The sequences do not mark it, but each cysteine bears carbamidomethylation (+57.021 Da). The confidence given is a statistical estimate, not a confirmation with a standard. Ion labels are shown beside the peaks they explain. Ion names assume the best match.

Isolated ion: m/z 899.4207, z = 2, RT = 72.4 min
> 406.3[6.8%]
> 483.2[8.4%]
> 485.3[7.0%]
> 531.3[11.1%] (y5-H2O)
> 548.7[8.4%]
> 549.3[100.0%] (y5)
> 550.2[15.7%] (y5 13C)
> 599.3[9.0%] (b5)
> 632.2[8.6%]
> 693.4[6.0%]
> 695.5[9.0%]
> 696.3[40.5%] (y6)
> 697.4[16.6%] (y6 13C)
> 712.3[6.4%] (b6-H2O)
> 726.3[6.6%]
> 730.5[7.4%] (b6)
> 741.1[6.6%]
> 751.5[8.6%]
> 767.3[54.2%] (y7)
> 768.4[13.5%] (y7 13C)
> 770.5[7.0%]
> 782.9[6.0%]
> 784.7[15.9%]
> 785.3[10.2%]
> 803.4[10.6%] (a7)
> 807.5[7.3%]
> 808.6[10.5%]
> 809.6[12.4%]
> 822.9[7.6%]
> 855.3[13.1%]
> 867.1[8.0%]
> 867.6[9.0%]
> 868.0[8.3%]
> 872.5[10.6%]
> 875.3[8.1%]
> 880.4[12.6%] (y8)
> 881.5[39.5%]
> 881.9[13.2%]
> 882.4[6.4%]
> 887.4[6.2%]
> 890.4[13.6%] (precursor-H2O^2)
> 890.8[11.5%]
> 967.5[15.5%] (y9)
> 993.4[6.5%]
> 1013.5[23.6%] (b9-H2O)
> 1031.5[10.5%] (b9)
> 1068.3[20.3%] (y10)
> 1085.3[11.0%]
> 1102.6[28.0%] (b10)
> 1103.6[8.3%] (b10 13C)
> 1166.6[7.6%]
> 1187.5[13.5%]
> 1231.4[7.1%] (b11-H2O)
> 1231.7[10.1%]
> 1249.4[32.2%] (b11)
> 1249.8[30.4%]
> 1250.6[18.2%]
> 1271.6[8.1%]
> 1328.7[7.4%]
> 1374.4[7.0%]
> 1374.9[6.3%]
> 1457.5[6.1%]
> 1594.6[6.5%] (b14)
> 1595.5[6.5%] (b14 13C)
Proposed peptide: LVEQEMTSLAM[Oxidation]PTM[Oxidation]GK
Confidence in the match: 0.99
Next best: -
Modifications: oxidation on M11 and oxidation on M14 | Backbone bonds with an ion: 8 of 15 | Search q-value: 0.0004 | Protein's organism: Prymnesium parvum | Observed mass: 1796.827 Da | Residues whose order the peaks leave open: L1-E5, P12-M14, G15-K16

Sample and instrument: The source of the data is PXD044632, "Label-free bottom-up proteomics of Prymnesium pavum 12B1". Taxonomy: Prymnesium parvum. Conditions of this sample: strain: 12B1; material: lyophilized cell pellet; extract: tryptic peptides (urea/SDS lysate). The protease here was trypsin. How were the spectra acquired? On Orbitrap Fusion, using CID. The fragment scans are low resolution (about ±0.5 m/z).